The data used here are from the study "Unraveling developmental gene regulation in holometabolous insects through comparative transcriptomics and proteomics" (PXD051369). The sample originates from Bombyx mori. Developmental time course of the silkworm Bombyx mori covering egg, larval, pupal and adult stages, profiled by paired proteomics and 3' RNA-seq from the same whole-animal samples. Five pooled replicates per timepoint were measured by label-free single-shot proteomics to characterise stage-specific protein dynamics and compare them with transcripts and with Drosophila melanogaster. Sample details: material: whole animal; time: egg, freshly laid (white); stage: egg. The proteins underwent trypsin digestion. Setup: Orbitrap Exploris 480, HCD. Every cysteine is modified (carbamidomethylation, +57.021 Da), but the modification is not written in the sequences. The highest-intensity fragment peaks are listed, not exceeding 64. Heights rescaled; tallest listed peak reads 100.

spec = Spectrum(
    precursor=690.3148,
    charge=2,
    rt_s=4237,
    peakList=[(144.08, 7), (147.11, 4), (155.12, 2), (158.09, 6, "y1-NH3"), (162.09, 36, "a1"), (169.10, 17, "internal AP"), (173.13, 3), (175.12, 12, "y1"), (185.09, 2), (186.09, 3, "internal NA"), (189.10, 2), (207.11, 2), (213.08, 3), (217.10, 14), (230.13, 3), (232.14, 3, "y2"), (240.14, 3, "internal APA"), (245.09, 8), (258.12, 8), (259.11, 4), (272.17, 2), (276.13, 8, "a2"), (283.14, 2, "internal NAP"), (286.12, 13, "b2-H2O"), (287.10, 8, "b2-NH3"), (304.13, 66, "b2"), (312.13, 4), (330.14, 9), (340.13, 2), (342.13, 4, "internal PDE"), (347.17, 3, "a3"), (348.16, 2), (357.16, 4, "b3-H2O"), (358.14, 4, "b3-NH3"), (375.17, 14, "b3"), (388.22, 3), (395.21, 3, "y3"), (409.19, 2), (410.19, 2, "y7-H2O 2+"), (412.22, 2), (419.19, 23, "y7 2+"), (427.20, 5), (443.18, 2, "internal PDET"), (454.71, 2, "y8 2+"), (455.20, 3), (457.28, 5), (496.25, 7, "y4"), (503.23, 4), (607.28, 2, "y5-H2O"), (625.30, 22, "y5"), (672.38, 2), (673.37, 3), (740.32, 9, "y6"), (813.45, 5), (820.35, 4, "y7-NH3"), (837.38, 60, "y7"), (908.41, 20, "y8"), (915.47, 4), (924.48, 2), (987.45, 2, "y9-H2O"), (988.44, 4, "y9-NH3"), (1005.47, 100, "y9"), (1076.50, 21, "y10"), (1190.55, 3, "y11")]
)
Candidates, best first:
1) (+42.01)-FNAPAPDETYGR, 0.75